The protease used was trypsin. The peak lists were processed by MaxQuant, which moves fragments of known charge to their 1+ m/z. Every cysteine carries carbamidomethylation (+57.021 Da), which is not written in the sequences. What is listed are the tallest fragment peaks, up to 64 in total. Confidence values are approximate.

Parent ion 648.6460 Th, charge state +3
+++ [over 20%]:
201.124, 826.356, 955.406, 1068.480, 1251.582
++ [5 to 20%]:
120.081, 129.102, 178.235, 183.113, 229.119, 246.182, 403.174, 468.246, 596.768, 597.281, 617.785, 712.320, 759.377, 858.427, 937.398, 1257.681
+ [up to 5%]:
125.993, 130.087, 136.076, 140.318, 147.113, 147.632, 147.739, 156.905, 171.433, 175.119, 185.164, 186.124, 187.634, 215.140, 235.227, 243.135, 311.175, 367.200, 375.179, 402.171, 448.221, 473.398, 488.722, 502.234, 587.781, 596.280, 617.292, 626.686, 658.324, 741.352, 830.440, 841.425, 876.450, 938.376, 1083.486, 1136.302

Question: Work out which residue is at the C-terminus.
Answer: That is lysine (K).

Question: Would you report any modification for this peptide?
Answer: No.

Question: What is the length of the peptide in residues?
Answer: Length: 17 residues.

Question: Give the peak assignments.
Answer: 147.113: y1+ +K | 367.200: y3+ +GY | 468.246: y4+ +T | 597.281: y5+ +E | 712.320: y6+ +D | 826.356: y7+ +N | 955.406: y8+ +E | 1068.480: y9+ +L | 229.119: b2+ +EV | 876.450: b8+ | 129.102: y1-H2O+ | 130.087: y1-NH3+ | 937.398: y8-H2O+ | 938.376: y8-NH3+ | 1251.582: y11-NH3+ | 658.324: b6-H2O+ | 759.377: b7-H2O+ | 858.427: b8-H2O+ | 201.124: a2+ | 186.124: internal-GK | 215.140: internal-LE-CO | 243.135: internal-LE | 448.221: internal-FGKD | 120.081: imm F | 136.076: imm Y

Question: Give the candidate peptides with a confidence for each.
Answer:
  EVFGKDTVLENDETGYK (confident)

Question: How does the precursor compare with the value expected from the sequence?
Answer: Against the calculated m/z of 648.6459, the error is +0.1 ppm.

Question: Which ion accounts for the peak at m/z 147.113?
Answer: The identity of the m/z 147.113 peak is y1+: the last residue (K), charge 1+.

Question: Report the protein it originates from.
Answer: Transferase CAF17 homolog, mitochondrial (LOC113498536, A0A7E5W185, Trichoplusia ni), residues 183 to 199.